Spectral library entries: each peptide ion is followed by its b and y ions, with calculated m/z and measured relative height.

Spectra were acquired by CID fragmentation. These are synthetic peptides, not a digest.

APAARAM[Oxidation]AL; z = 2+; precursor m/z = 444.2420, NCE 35
[132.102]=1 y1
[169.097]=8 b2
[203.139]=6 y2
[234.140]=1 b5(2+)
[240.134]=5 b3
[269.658]=1 b6(2+)
[289.160]=1 y5(2+)
[311.171]=4 b4
[343.176]=14 b7(2+)
[350.174]=2 y3
[360.197]=5 y7(2+)
[378.695]=32 b8(2+)
[408.723]=100 y8(2+)
[421.212]=12 y4
[467.272]=4 b5
[538.310]=3 b6
[577.313]=5 y5
[648.350]=11 y6
[685.345]=10 b7
[719.387]=31 y7
[756.382]=4 b8
[816.440]=2 y8

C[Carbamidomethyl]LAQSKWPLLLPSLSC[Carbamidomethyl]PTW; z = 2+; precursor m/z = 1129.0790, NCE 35
[345.159]=1 b3
[403.198]=6 y3
[473.218]=1 b4
[560.250]=1 b5
[563.228]=4 y4
[599.326]=1 b10(2+)
[650.260]=3 y5
[655.868]=1 b11(2+)
[688.345]=3 b6
[704.394]=1 b12(2+)
[747.911]=1 b13(2+)
[763.344]=2 y6
[804.453]=1 b14(2+)
[847.969]=1 b15(2+)
[849.458]=1 y14(2+)
[850.376]=1 y7
[874.424]=14 b7
[927.984]=1 b16(2+)
[947.429]=100 y8
[971.477]=1 b8
[976.510]=1 b17(2+)
[1027.034]=1 b18(2+)
[1049.064]=1 y18(2+)
[1060.513]=44 y9
[1084.561]=8 b9
[1173.597]=5 y10
[1197.645]=36 b10
[1286.681]=1 y11
[1310.729]=83 b11
[1383.734]=17 y12
[1407.782]=1 b12
[1494.814]=2 b13
[1569.813]=5 y13
[1607.898]=7 b14
[1694.930]=3 b15
[1697.908]=2 y14
[1784.940]=2 y15
[1854.960]=7 b16
[1912.999]=1 y16
[1952.013]=1 b17
[1984.036]=1 y17

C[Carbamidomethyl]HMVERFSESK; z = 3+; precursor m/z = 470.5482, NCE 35
[147.113]=3 y1
[182.097]=1 y3(2+)
[215.072]=1 b3(2+)
[234.145]=76 y2
[298.097]=30 b2
[299.148]=5 y5(2+)
[329.128]=1 b5(2+)
[363.187]=2 y3
[377.198]=11 y6(2+)
[407.178]=5 b6(2+)
[429.137]=14 b3
[441.719]=6 y7(2+)
[450.219]=5 y4
[480.713]=4 b7(2+)
[491.254]=22 y8(2+)
[524.229]=8 b8(2+)
[528.206]=4 b4
[556.774]=67 y9(2+)
[588.750]=100 b9(2+)
[597.288]=12 y5
[625.303]=11 y10(2+)
[632.266]=31 b10(2+)
[657.248]=4 b5
[753.389]=1 y6
[813.349]=1 b6
[882.432]=1 y7
[960.418]=1 b7
[981.500]=1 y8
[1047.450]=1 b8
[1176.492]=1 b9

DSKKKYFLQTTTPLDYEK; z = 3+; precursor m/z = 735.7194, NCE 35
[220.113]=1 y3(2+)
[230.132]=1 b4(2+)
[276.155]=2 y2
[277.626]=1 y4(2+)
[294.179]=2 b5(2+)
[331.161]=3 b3
[334.169]=1 y5(2+)
[382.695]=7 y6(2+)
[433.219]=4 y7(2+)
[439.219]=25 y3
[449.245]=4 b7(2+)
[459.256]=6 b4
[505.787]=27 b8(2+)
[534.266]=2 y9(2+)
[554.246]=8 y4
[569.816]=63 b9(2+)
[587.351]=5 b5
[598.296]=9 y10(2+)
[620.340]=42 b10(2+)
[654.838]=5 y11(2+)
[667.330]=6 y5
[670.864]=27 b11(2+)
[721.388]=42 b12(2+)
[728.372]=1 y12(2+)
[750.414]=4 b6
[764.383]=100 y6
[826.456]=8 b14(2+)
[865.430]=58 y7
[873.951]=24 y14(2+)
[883.970]=26 b15(2+)
[897.483]=12 b7
[937.999]=22 y15(2+)
[965.501]=14 b16(2+)
[966.478]=59 y8
[1002.046]=7 y16(2+)
[1010.567]=21 b8
[1030.023]=41 b17(2+)
[1045.562]=1 y17(2+)
[1067.526]=62 y9
[1138.625]=7 b9
[1195.584]=10 y10
[1239.673]=3 b10
[1308.668]=3 y11
[1340.721]=1 b11
[1441.769]=2 b12
[1538.821]=1 b13
[1618.800]=1 y13

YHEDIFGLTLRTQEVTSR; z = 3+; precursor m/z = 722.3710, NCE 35
[231.637]=1 y4(2+)
[262.151]=1 y2
[273.103]=2 b4(2+)
[296.158]=1 y5(2+)
[301.130]=14 b2
[360.188]=1 y6(2+)
[363.199]=1 y3
[403.179]=1 b6(2+)
[430.172]=5 b3
[462.267]=2 y4
[488.762]=1 y8(2+)
[545.199]=3 b4
[545.304]=3 y9(2+)
[591.310]=2 y5
[595.298]=1 b10(2+)
[595.828]=4 y10(2+)
[658.283]=6 b5
[673.349]=2 b11(2+)
[680.881]=9 y12(2+)
[754.415]=10 y13(2+)
[787.902]=1 b13(2+)
[805.352]=2 b6
[810.957]=8 y14(2+)
[852.423]=2 b14(2+)
[862.373]=1 b7
[868.471]=27 y15(2+)
[901.957]=1 b15(2+)
[932.992]=100 y16(2+)
[952.481]=1 b16(2+)
[975.457]=1 b8
[976.517]=1 y8
[995.997]=1 b17(2+)
[1001.521]=1 y17(2+)
[1076.505]=1 b9
[1089.601]=1 y9
[1189.589]=1 b10
[1190.649]=1 y10
[1303.733]=1 y11
[1345.690]=1 b11
[1446.738]=1 b12

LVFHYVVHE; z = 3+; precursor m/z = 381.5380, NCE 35
[143.063]=1 y2(2+)
[148.060]=5 y1
[213.160]=13 b2
[242.132]=4 y4(2+)
[249.147]=3 b4(2+)
[285.119]=6 y2
[323.663]=4 y5(2+)
[330.679]=1 b5(2+)
[360.228]=2 b3
[384.188]=1 y3
[392.193]=9 y6(2+)
[465.727]=100 y7(2+)
[483.256]=6 y4
[497.287]=14 b4
[498.277]=11 b8(2+)
[515.261]=31 y8(2+)
[646.320]=6 y5
[660.350]=1 b5
[759.419]=1 b6
[783.378]=1 y6
[858.487]=1 b7

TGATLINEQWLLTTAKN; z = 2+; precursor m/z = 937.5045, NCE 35
[261.156]=1 y2
[331.161]=2 b4
[332.193]=6 y3
[433.241]=23 y4
[444.245]=13 b5
[534.288]=62 y5
[557.329]=19 b6
[602.322]=1 y10(2+)
[647.372]=54 y6
[659.344]=1 y11(2+)
[671.372]=8 b7
[715.886]=1 y12(2+)
[760.456]=36 y7
[772.428]=3 y13(2+)
[800.415]=10 b8
[822.951]=5 y14(2+)
[858.470]=5 y15(2+)
[871.478]=5 b16(2+)
[928.473]=14 b9
[946.536]=19 y8
[1074.594]=26 y9
[1114.553]=15 b10
[1203.637]=26 y10
[1227.637]=27 b11
[1317.680]=100 y11
[1340.721]=33 b12
[1430.764]=41 y12
[1441.769]=14 b13
[1542.816]=3 b14
[1543.848]=14 y13
[1613.853]=4 b15
[1644.896]=1 y14
[1715.933]=1 y15

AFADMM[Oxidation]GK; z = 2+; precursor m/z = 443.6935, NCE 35
[147.113]=1 y1
[204.134]=1 y2
[219.113]=29 b2
[290.150]=7 b3
[334.641]=2 y6(2+)
[351.170]=1 y3
[405.177]=3 b4
[408.175]=7 y7(2+)
[482.210]=5 y4
[536.217]=1 b5
[597.237]=17 y5
[668.274]=100 y6
[683.253]=1 b6
[740.274]=1 b7
[815.343]=1 y7

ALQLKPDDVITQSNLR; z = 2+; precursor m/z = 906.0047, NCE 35
[288.203]=1 y2
[313.187]=9 b3
[402.246]=1 y3
[426.271]=7 b4
[441.240]=1 b8(2+)
[489.278]=2 y4
[523.285]=1 y9(2+)
[547.316]=1 b10(2+)
[554.366]=2 b5
[597.840]=1 b11(2+)
[617.337]=1 y5
[629.325]=1 y11(2+)
[651.419]=1 b6
[693.373]=7 y12(2+)
[705.385]=1 b13(2+)
[718.384]=6 y6
[749.915]=4 y13(2+)
[762.407]=1 b14(2+)
[766.446]=3 b7
[813.944]=1 y14(2+)
[818.949]=1 b15(2+)
[831.468]=4 y7
[870.486]=2 y15(2+)
[881.473]=5 b8
[930.537]=10 y8
[980.541]=1 b9
[1045.564]=7 y9
[1093.625]=2 b10
[1160.591]=2 y10
[1194.673]=1 b11
[1257.643]=100 y11
[1322.731]=1 b12
[1385.738]=8 y12
[1498.822]=2 y13
[1523.806]=1 b14
[1626.881]=1 y14
[1636.891]=1 b15
[1739.965]=1 y15

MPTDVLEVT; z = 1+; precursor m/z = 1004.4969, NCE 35
[330.148]=1 b3
[348.177]=1 y3
[445.175]=6 b4
[461.261]=1 y4
[544.244]=12 b5
[560.329]=1 y5
[657.328]=14 b6
[675.356]=1 y6
[776.404]=1 y7
[786.370]=37 b7
[873.456]=1 y8
[885.439]=100 b8

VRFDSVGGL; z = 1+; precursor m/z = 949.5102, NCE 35
[345.213]=1 y4
[403.245]=8 b3
[432.245]=1 y5
[518.272]=100 b4
[547.272]=1 y6
[605.304]=10 b5
[694.341]=3 y7
[704.373]=6 b6
[761.394]=7 b7
[818.416]=16 b8
[850.442]=2 y8

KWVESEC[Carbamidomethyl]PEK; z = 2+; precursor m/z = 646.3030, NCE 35
[276.155]=1 y2
[315.182]=8 b2
[315.666]=8 b5(2+)
[373.208]=19 y3
[380.187]=1 b6(2+)
[414.250]=11 b3
[460.203]=1 b7(2+)
[489.216]=1 y8(2+)
[533.239]=26 y4
[543.293]=6 b4
[582.255]=5 y9(2+)
[630.325]=5 b5
[662.281]=6 y5
[749.313]=30 y6
[759.367]=16 b6
[878.356]=46 y7
[919.398]=16 b7
[977.424]=81 y8
[1016.451]=1 b8
[1145.493]=14 b9
[1163.504]=100 y9